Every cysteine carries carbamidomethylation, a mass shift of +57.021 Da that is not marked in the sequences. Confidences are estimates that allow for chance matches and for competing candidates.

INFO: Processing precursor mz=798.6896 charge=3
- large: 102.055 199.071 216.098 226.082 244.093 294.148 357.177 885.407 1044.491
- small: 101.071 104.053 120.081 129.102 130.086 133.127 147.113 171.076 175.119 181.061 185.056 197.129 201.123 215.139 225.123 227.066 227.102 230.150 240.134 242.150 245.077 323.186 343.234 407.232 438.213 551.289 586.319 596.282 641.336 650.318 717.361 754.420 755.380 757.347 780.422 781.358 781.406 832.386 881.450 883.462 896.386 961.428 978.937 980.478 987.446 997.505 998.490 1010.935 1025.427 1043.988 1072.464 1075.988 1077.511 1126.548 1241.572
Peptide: NEIQNRLEEDQEDMNELM(+15.99)K
Match probability: 99%
Alternatives: none
Modified residues: oxidation on M18 | Monoisotopic mass: 2393.0475 Da | Mass error: -0.2 ppm | Bonds covered: 13 of 18 | Source protein: Unconventional myosin-XVIIIa (MYO18A, Q92614) | Location: 1742-1760 | Precursor neutral mass: 2393.047 Da | Stretches of unproven order: N1-E2, Q4-R6, L7-E8, N15-E16
Ions assigned:
- y(1), 147.113
- y(2), 294.148
- y(3), 407.232
- y(5), 650.318
- y(6), 781.358
- y(7), 896.386
- y(8), 1025.427
- y(17)^2+, 1075.988
- b(2), 244.093
- b(3), 357.177
- b(6), 755.380
- b(8), 997.505
- b(9), 1126.548
- b(10), 1241.572
- y(1)-H2O, 129.102
- y(1)-NH3, 130.086
- y(2)-CH4SO, 230.150
- y(3)-CH4SO, 343.234
- y(5)-CH4SO, 586.319
- y(6)-CH4SO, 717.361
- y(7)-CH4SO, 832.386
- y(8)-CH4SO, 961.428
- y(16)-NH3^2+, 1010.935
- y(17)-CH4SO^2+, 1043.988
- b(2)-H2O, 226.082
- b(2)-NH3, 227.066
- b(8)-NH3, 980.478
- a(2), 216.098
- internal IQ, 242.150
- internal ED, 245.077
- imm Q, 101.071
- imm E, 102.055
- imm M, 104.053
- y(17)-CH4SO^2+ 13C, 1044.491

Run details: Derived from Homo sapiens. Experimental condition: material: T lymphocyte nuclei; extract: TiO2 phosphopeptide enrichment; silac mix: resting vs IL-2 stimulated 5 min. The protein sample was treated with trypsin for digestion. Frag. method: HCD.